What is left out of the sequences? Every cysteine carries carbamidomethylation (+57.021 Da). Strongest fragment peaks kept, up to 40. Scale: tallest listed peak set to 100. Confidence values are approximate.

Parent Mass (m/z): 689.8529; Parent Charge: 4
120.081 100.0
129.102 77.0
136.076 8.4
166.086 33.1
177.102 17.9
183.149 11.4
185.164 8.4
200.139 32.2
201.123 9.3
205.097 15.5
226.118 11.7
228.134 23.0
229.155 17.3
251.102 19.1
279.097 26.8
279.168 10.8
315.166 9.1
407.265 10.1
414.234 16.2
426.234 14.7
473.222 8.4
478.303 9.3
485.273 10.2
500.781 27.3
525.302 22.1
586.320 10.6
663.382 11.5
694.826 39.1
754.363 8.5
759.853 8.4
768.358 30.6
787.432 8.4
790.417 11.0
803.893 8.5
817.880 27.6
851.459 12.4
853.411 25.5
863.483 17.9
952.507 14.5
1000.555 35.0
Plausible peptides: {"DKAVATGKMDENQFVAVTSTNAAKIF": 0.99}
Modified residues: none
Calculated monoisotopic mass: 2755.3851 Da
Error: -0.9 ppm
Share of listed intensity explained: 51%
Bond coverage: 14 of 25
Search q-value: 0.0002
Order not fixed by the main ion series: D1-A3, G7-Q13, V15-A16, S19-T20, N21-A22
Peak assignments: imm. F 120.08, y1 166.09, internal-KA 200.14, internal-VT 201.12, b2-H2O 226.12, y2 279.17, b3 315.17, y3 407.27, b4 414.23, y8²⁺ 426.23, y4 478.30, b5 485.27, b6 586.32, y6 663.38, b13²⁺ 694.83, b14-NH3²⁺ 759.85, b14²⁺ 768.36, y8 851.46, b16²⁺ 853.41, y9 952.51

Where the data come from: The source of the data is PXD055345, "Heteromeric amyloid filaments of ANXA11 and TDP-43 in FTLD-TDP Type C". The sample was obtained from Homo sapiens. Sample conditions: material: prefrontal cortex, sarkosyl-insoluble filament extract; clinical group: FTLD-TDP type C; extract: sarkosyl-insoluble, chymotrypsin digest; fraction: 1. Proteins were digested with chymotrypsin. Recorded with HCD fragmentation (instrument: Q Exactive Plus).